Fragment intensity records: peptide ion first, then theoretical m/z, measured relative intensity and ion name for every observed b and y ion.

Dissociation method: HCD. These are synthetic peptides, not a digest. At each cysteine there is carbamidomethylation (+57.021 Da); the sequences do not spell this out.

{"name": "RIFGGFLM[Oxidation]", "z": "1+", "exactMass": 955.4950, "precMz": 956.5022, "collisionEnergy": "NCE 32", "mass": [166.053, 270.192, 279.137, 417.261, 474.282, 531.304, 678.372, 791.456], "RelativeIntensity": [110, 110, 50, 70, 70, 80, 220, 999], "assignment": ["y1", "b2", "y2", "b3", "b4", "b5", "b6", "b7"]}

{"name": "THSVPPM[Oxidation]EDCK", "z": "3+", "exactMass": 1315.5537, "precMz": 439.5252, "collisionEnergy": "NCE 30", "mass": [147.113, 239.114, 261.637, 307.143, 310.164, 326.146, 398.154, 422.170, 425.214, 446.681, 522.267, 551.213, 698.248, 795.301], "RelativeIntensity": [180, 470, 360, 839, 200, 250, 70, 210, 999, 260, 549, 519, 340, 310], "assignment": ["y1", "b2", "b5^2", "y2", "b6^2", "b3", "y6^2", "y3", "b4", "y7^2", "b5", "y4", "y5", "y6"]}

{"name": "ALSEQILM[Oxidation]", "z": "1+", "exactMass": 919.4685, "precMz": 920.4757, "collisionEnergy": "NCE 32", "mass": [166.053, 185.128, 272.160, 279.137, 392.221, 401.203, 520.280, 529.262, 642.346, 755.430], "RelativeIntensity": [635, 324, 324, 932, 203, 338, 122, 999, 648, 81], "assignment": ["y1", "b2", "b3", "y2", "y3", "b4", "y4", "b5", "b6", "b7"]}

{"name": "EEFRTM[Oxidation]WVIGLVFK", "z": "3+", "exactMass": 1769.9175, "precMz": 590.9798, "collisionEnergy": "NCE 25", "mass": [147.113, 259.092, 294.181, 338.723, 388.257, 393.250, 481.297, 498.716, 506.334, 548.250, 563.355, 676.439, 683.389, 756.923, 775.508, 810.345, 821.445, 961.587, 996.424, 1095.493], "RelativeIntensity": [30, 60, 80, 80, 30, 60, 10, 50, 30, 40, 470, 999, 80, 220, 190, 40, 30, 120, 50, 30], "assignment": ["y1", "b2", "y2", "y6^2", "y7^2", "y3", "y8^2", "b7^2", "y4", "b8^2", "y5", "y6", "y11^2", "y12^2", "y7", "b6", "y13^2", "y8", "b7", "b8"]}

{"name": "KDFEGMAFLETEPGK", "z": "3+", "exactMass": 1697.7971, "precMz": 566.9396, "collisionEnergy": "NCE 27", "mass": [147.113, 204.134, 244.129, 266.142, 301.187, 354.655, 387.206, 390.173, 391.198, 430.230, 460.740, 463.707, 496.258, 520.240, 531.277, 577.262, 660.320, 708.302, 773.404, 779.339, 920.472, 926.408, 991.509, 1039.492, 1168.534], "RelativeIntensity": [90, 60, 20, 10, 759, 10, 150, 70, 30, 80, 80, 40, 10, 50, 509, 160, 999, 330, 609, 829, 170, 739, 40, 110, 30], "assignment": ["y1", "y2", "b2", "y5^2", "y3", "b6^2", "y7^2", "b7^2", "b3", "y4", "y8^2", "b8^2", "y9^2", "b4", "y5", "b5", "y6", "b6", "y7", "b7", "y8", "b8", "y9", "b9", "b10"]}

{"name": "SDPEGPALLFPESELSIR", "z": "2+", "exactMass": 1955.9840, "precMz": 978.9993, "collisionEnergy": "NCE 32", "mass": [175.119, 203.066, 288.203, 300.119, 375.235, 429.162, 486.183, 488.319, 583.236, 617.362, 654.273, 704.394, 736.411, 764.922, 767.357, 833.436, 877.970, 880.441, 930.489, 1027.510, 1077.557, 1190.642, 1303.726, 1374.763, 1471.816, 1528.837, 1657.880], "RelativeIntensity": [80, 20, 20, 30, 40, 40, 110, 80, 20, 10, 90, 100, 20, 20, 160, 30, 170, 110, 999, 60, 769, 569, 170, 40, 180, 130, 20], "assignment": ["y1", "b2", "y2", "b3", "y3", "b4", "b5", "y4", "b6", "y5", "b7", "y6", "y13^2", "y14^2", "b8", "y7", "y16^2", "b9", "y8", "b10", "y9", "y10", "y11", "y12", "y13", "y14", "y15"]}

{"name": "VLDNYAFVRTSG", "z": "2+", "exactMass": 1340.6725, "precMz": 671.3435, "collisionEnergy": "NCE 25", "mass": [163.071, 213.160, 264.119, 328.187, 420.220, 442.230, 450.732, 507.754, 519.289, 539.788, 565.267, 590.311, 605.293, 621.809, 633.828, 666.357, 676.330, 737.394, 823.398, 900.457, 922.467, 1014.500, 1078.568, 1129.527, 1242.611], "RelativeIntensity": [30, 430, 60, 190, 480, 120, 20, 20, 320, 40, 20, 50, 220, 70, 40, 629, 70, 999, 40, 250, 40, 200, 50, 669, 60], "assignment": ["y2", "b2", "y3", "b3", "y4", "b4", "y8^2", "y9^2", "y5", "b9^2", "y10^2", "b10^2", "b5", "y11^2", "b11^2", "y6", "b6", "y7", "b7", "y8", "b8", "y9", "b9", "y10", "y11"]}

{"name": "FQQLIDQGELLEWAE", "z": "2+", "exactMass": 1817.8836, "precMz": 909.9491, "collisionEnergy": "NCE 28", "mass": [148.060, 219.098, 276.134, 404.193, 405.177, 517.277, 534.219, 630.361, 647.304, 745.388, 760.388, 873.446, 930.468, 946.452, 1059.510, 1074.510, 1172.595, 1285.679, 1414.721, 1415.705], "RelativeIntensity": [390, 819, 529, 809, 959, 909, 290, 989, 170, 190, 150, 330, 100, 160, 779, 80, 999, 470, 939, 410], "assignment": ["y1", "y2", "b2", "b3", "y3", "b4", "y4", "b5", "y5", "b6", "y6", "b7", "b8", "y8", "b9", "y9", "b10", "b11", "b12", "y12"]}

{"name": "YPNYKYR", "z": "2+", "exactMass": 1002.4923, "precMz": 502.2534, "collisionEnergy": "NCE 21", "mass": [175.119, 261.123, 338.182, 372.195, 375.166, 420.722, 466.277, 538.230, 629.341, 666.325, 743.383, 829.388, 840.436], "RelativeIntensity": [30, 100, 30, 200, 20, 999, 50, 20, 80, 20, 220, 10, 80], "assignment": ["y1", "b2", "y2", "y5^2", "b3", "y6^2", "y3", "b4", "y4", "b5", "y5", "b6", "y6"]}